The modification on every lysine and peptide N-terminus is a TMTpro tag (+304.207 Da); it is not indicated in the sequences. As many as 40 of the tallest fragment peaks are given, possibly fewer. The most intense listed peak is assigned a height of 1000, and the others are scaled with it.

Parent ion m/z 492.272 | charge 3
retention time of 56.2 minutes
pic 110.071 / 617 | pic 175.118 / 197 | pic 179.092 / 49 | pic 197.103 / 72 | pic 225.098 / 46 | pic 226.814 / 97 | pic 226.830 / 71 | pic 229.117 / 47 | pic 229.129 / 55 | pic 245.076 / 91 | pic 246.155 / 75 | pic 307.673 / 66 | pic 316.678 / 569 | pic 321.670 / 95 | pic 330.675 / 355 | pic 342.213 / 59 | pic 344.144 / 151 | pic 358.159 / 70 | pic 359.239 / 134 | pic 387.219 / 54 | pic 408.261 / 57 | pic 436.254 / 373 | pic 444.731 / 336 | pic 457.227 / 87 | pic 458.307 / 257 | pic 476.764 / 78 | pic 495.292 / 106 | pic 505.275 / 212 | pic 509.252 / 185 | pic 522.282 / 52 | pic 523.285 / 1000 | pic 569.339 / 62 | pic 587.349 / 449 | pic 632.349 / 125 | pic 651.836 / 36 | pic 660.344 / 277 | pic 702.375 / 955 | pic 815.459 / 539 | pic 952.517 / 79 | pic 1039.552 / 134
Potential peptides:
  MSHLDEVIAR - 99%
PTMs: only the fixed ones; Elemental formula: C57[13C]7H108N16[15N]2O19S; Theoretical neutral mass: 1473.7934 Da; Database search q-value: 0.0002; Order taken from the database: none
Peaks accounted for:
pic 110.071 / 617 [immonium H] | pic 175.118 / 197 [y1] | pic 179.092 / 49 [none] | pic 197.103 / 72 [internal SH-CO] | pic 225.098 / 46 [internal SH] | pic 226.814 / 97 [none] | pic 226.830 / 71 [none] | pic 229.117 / 47 [internal LD] | pic 229.129 / 55 [y2-NH3] | pic 245.076 / 91 [internal DE] | pic 246.155 / 75 [y2] | pic 307.673 / 66 [none] | pic 316.678 / 569 [none] | pic 321.670 / 95 [b3-H2O^2] | pic 330.675 / 355 [b3^2] | pic 342.213 / 59 [y3-NH3] | pic 344.144 / 151 [internal DEV] | pic 358.159 / 70 [internal LDE] | pic 359.239 / 134 [y3] | pic 387.219 / 54 [b4^2] | pic 408.261 / 57 [a1] | pic 436.254 / 373 [b1] | pic 444.731 / 336 [b5^2] | pic 457.227 / 87 [internal LDEV] | pic 458.307 / 257 [y4] | pic 476.764 / 78 [y8^2] | pic 495.292 / 106 [a2] | pic 505.275 / 212 [b2-H2O] | pic 509.252 / 185 [b6^2] | pic 522.282 / 52 [none] | pic 523.285 / 1000 [b2] | pic 569.339 / 62 [y5-H2O] | pic 587.349 / 449 [y5] | pic 632.349 / 125 [a3] | pic 651.836 / 36 [none] | pic 660.344 / 277 [b3] | pic 702.375 / 955 [y6] | pic 815.459 / 539 [y7] | pic 952.517 / 79 [y8] | pic 1039.552 / 134 [y9]

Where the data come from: Digestion: trypsin. For these measurements the instrument was Orbitrap Fusion Lumos.